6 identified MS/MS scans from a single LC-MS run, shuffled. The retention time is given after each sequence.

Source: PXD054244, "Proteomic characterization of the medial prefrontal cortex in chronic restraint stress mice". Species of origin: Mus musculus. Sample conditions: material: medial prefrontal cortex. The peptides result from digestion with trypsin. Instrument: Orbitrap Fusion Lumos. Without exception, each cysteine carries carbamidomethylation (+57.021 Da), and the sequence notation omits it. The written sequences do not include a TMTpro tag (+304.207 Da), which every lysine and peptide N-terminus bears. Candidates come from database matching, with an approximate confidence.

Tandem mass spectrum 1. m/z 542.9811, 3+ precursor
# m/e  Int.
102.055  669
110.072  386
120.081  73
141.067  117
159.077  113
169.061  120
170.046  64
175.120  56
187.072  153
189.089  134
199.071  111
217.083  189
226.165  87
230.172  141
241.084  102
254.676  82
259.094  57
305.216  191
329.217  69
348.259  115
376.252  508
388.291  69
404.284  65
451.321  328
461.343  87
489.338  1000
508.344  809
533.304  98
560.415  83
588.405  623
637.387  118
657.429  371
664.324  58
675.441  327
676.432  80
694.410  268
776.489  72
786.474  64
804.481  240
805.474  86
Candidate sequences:
  ALVSEEGEGK, probability 99%
Fragment matches: 102.055 (Imm-E), 159.077 (internal EG-CO), 169.061 (internal EG-H2O), 187.072 (internal EG), 189.089 (internal SE-CO), 199.071 (internal SE-H2O), 217.083 (internal SE), 226.165 (y1++), 241.084 (internal EE-H2O), 254.676 (y2++), 259.094 (internal EE), 305.216 (whole tag), 348.259 (a1), 376.252 (b1), 451.321 (y1), 461.343 (a2), 489.338 (b2), 508.344 (y2), 560.415 (a3), 588.405 (b3), 637.387 (y3), 657.429 (b4-H2O), 675.441 (b4), 694.410 (y4), 776.489 (a5), 786.474 (b5-H2O), 804.481 (b5)
tR = 29.5 min

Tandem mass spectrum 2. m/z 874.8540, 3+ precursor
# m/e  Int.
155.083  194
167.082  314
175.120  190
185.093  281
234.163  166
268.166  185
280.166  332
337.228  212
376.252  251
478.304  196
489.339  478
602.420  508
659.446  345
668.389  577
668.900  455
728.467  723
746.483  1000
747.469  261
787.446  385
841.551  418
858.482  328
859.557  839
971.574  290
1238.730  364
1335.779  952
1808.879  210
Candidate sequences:
  ALLGSIPSLMPPGLLAAAVSGLGGR, probability 99%
Fragment matches: 155.083 (internal PG), 167.082 (internal PS-H2O), 175.120 (y1), 185.093 (internal PS), 268.166 (internal PGL), 376.252 (b1), 478.304 (internal PPGLL), 489.339 (b2), 602.420 (b3), 659.446 (b4), 668.389 (y15++), 728.467 (b5-H2O), 746.483 (b5), 787.446 (y9), 841.551 (b6-H2O), 858.482 (y10), 859.557 (b6), 971.574 (y11), 1238.730 (y14), 1335.779 (y15)
tR = 61.2 min

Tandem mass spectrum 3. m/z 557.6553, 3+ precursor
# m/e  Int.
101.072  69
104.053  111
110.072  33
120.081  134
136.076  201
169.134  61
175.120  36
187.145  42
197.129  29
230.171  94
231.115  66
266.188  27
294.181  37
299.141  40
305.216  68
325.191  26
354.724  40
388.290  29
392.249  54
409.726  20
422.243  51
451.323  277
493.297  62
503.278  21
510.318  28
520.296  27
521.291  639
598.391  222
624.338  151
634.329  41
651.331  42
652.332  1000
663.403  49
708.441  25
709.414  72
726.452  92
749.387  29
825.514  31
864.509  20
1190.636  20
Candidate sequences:
  SEMPPVQFK, probability 99%
Fragment matches: 101.072 (Imm-Q), 104.053 (Imm-M), 120.081 (Imm-F), 169.134 (internal PV-CO), 197.129 (internal PV), 294.181 (internal PPV), 305.216 (whole tag), 325.191 (internal PVQ), 392.249 (b1), 422.243 (internal PPVQ), 451.323 (y1), 493.297 (a2), 503.278 (b2-H2O), 510.318 (y6++), 521.291 (b2), 598.391 (y2), 624.338 (a3), 634.329 (b3-H2O), 652.332 (b3), 708.441 (y3-H2O), 726.452 (y3), 749.387 (b4), 825.514 (y4)
tR = 39.4 min

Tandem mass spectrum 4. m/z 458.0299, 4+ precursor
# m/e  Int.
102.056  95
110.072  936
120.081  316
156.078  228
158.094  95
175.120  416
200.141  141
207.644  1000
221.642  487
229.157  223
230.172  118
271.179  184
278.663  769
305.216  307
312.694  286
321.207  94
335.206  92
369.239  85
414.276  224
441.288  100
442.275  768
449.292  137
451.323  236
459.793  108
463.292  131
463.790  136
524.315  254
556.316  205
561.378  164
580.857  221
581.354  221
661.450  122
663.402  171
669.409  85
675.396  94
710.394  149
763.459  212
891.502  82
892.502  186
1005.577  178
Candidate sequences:
  HNLIEVRPDK, probability 99%
Fragment matches: 102.056 (Imm-E), 110.072 (Imm-H), 221.642 (b1++), 278.663 (b2++), 305.216 (whole tag), 335.206 (b3++), 414.276 (a1), 442.275 (b1), 451.323 (y1), 459.793 (y5++), 524.315 (y6++), 556.316 (b2), 580.857 (y7++), 581.354 (y7++ M+1), 663.402 (y3), 669.409 (b3)
tR = 26.1 min

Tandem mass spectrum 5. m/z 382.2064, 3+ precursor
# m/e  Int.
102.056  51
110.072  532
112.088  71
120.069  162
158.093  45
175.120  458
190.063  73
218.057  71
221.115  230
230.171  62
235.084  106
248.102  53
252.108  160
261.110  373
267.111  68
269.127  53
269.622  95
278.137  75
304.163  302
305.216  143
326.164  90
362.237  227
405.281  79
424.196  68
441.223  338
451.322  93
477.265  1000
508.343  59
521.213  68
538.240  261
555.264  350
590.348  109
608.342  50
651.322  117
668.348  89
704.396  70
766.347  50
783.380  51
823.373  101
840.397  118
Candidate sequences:
  GDINHER, probability 99%
Fragment matches: 102.056 (Imm-E), 110.072 (Imm-H), 112.088 (Imm-R-NH3), 158.093 (y1-NH3), 175.120 (y1), 221.115 (y3++), 252.108 (internal NH), 267.111 (internal HE), 269.622 (y4-NH3++), 278.137 (y4++), 304.163 (y2), 305.216 (whole tag), 326.164 (y5-NH3++), 362.237 (b1), 424.196 (y3-NH3), 441.223 (y3), 477.265 (b2), 538.240 (y4-NH3), 555.264 (y4), 590.348 (b3), 651.322 (y5-NH3), 668.348 (y5), 704.396 (b4), 766.347 (y6-NH3), 783.380 (y6)
tR = 18.6 min

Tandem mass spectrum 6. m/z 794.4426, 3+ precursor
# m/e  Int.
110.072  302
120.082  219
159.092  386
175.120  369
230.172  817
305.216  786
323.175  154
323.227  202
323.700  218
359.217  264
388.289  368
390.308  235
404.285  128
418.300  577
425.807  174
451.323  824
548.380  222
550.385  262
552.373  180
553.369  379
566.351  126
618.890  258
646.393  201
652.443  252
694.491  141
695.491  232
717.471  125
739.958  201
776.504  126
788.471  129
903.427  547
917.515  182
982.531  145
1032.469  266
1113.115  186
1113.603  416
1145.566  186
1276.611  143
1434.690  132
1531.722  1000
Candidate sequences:
  LKPGTMIEWGNNWAR, probability 99%
Fragment matches: 159.092 (Imm-W), 175.120 (y1), 305.216 (whole tag), 390.308 (a1), 418.300 (b1), 425.807 (b2++), 553.369 (b5++), 618.890 (b6++), 739.958 (b8++), 903.427 (y7), 982.531 (y14++), 1032.469 (y8), 1145.566 (y9), 1276.611 (y10), 1434.690 (y12), 1531.722 (y13)
tR = 46.1 min